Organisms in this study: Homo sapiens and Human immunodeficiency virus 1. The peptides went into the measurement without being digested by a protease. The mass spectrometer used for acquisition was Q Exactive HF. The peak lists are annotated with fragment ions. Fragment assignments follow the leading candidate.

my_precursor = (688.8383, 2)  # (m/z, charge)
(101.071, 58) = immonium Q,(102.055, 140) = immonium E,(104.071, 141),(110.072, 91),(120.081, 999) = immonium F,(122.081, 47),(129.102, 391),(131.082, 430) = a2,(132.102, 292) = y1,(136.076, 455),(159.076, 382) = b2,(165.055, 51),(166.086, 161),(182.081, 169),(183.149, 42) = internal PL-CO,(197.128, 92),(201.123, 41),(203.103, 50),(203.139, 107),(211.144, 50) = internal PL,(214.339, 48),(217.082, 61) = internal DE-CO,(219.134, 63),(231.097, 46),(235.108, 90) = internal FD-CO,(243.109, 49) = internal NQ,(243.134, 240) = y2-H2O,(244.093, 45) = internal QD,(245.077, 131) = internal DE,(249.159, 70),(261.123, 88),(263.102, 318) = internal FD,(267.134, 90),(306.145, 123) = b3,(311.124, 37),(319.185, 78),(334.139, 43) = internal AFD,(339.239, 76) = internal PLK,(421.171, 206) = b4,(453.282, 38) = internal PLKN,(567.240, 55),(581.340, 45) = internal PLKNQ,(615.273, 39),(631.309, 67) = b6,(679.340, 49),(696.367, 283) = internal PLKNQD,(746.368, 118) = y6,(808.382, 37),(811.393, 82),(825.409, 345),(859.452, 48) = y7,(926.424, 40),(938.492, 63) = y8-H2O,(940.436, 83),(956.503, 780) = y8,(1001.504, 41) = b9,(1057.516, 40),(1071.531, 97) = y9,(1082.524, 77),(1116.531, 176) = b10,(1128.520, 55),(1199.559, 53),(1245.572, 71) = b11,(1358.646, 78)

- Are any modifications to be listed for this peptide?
  No, none to report.

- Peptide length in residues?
  Residues: 12.

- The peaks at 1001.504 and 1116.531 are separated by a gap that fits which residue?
  Gap of 115.027 observed, consistent with residue mass 115.027 for aspartate (D).

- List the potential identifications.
  SAFDPLKNQDEI (confident)

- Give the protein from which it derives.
  Protein TFG (TFG, Q92734, Homo sapiens), residues 166 to 177.

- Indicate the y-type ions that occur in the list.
  y1, y6, y7, y8 and y9.

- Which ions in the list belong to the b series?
  b2, b3, b4, b6, b9, b10 and b11.